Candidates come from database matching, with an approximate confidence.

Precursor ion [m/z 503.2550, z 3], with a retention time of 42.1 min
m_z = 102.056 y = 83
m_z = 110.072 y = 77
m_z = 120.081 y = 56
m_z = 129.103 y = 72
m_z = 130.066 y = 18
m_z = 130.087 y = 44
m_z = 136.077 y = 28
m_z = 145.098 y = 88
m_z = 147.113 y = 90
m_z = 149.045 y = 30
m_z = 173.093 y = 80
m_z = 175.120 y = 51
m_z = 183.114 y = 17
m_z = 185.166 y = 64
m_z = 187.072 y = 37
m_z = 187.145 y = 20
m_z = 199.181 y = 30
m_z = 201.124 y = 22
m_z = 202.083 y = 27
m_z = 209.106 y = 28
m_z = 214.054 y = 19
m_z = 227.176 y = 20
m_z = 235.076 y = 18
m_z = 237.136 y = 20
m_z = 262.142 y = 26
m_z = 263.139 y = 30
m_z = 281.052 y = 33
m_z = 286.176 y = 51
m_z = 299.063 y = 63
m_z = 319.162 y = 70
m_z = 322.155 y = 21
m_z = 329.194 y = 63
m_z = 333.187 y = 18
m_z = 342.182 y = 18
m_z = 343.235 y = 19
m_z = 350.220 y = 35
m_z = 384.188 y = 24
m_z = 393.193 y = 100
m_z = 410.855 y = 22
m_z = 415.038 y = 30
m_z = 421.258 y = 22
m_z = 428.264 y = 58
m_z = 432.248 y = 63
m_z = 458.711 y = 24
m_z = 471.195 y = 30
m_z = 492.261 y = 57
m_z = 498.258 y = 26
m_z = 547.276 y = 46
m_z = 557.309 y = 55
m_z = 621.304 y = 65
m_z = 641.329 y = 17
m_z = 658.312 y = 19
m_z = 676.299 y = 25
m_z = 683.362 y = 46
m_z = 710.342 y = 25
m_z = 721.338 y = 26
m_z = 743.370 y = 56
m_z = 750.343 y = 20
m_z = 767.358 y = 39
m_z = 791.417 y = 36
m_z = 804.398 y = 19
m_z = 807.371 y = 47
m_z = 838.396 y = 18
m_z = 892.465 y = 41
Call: TALINSTGEEVAM[Oxidation]R, 0.99
Modifications: oxidation on M13
Monoisotopic mass: 1506.7348 Da
Explained intensity: 35%
Cleavages seen: 9 of 13
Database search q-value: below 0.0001
Species: Homo sapiens
Precursor neutral mass: 1506.743 Da
Residues whose order the peaks leave open: T1-A2, I4-T7
Fragment ions: 102.056 immonium E; 145.098 a(2); 173.093 b(2); 175.120 y(1); 286.176 b(3); 322.155 y(2); 329.194 y(3)-CH4SO; 393.193 y(3); 428.264 y(4)-CH4SO; 492.261 y(4); 557.309 y(5)-CH4SO; 621.304 y(5); 743.370 y(7)-CH4SO; 750.343 y(6); 807.371 y(7)
Another precursor seems to contribute: IVHAFDM[Oxidation]EDLGDK/3 at m/z 502.57, with 147.113 y(1); 262.142 y(2); 319.162 y(3); 350.220 b(3); 421.258 b(4); 432.248 y(4); 547.276 y(5)

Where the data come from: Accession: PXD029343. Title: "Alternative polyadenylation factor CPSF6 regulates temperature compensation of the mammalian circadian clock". The sample was obtained from Homo sapiens. Proteolysis: trypsin. Data were collected with HCD fragmentation on Q Exactive HF.